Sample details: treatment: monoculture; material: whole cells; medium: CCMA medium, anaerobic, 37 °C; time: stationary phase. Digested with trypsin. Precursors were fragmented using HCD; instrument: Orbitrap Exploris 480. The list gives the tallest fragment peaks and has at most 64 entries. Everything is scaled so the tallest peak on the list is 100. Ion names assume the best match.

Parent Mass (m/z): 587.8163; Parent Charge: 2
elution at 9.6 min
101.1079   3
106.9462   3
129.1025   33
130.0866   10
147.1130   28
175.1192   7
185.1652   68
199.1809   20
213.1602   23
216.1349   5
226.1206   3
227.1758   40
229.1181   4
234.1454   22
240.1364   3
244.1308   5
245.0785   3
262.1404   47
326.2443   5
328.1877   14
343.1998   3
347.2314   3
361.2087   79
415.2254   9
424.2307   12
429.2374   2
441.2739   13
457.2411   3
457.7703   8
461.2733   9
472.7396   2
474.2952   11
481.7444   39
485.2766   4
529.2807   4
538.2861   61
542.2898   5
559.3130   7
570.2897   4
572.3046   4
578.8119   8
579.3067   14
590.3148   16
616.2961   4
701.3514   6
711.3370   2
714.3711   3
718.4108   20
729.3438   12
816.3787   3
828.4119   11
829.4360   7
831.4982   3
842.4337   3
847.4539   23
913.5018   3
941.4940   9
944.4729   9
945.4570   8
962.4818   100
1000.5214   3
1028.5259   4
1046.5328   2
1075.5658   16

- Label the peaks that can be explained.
  147.1130: y1
234.1454: y2
347.2314: y3
461.2733: y4
590.3148: y5
718.4108: y6
847.4539: y7
424.2307: y7²⁺
962.4818: y8
481.7444: y8²⁺
1075.5658: y9
538.2861: y9²⁺
213.1602: b2
328.1877: b3
714.3711: b6
828.4119: b7
941.4940: b8
1028.5259: b9
129.1025: y1-H2O
130.0866: y1-NH3
216.1349: y2-H2O
572.3046: y5-H2O
829.4360: y7-H2O
415.2254: y7-H2O²⁺
944.4729: y8-H2O
945.4570: y8-NH3
472.7396: y8-H2O²⁺
529.2807: y9-H2O²⁺
185.1652: a2
913.5018: a8
578.8119: prec-H2O²⁺
579.3067: prec-NH3²⁺
229.1181: internal-LD
245.0785: internal-DE
485.2766: internal-KENI
101.1079: Imm-K

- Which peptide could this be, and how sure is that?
  1. VLDEKENISK [0.90]

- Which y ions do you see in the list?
  y1, y2, y3, y4, y5, y6, y7, y8 and y9.

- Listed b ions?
  b2, b3, b6, b7, b8 and b9.

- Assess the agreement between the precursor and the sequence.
  The calculated m/z equals 587.8193; accordingly, the error equals -5.2 ppm.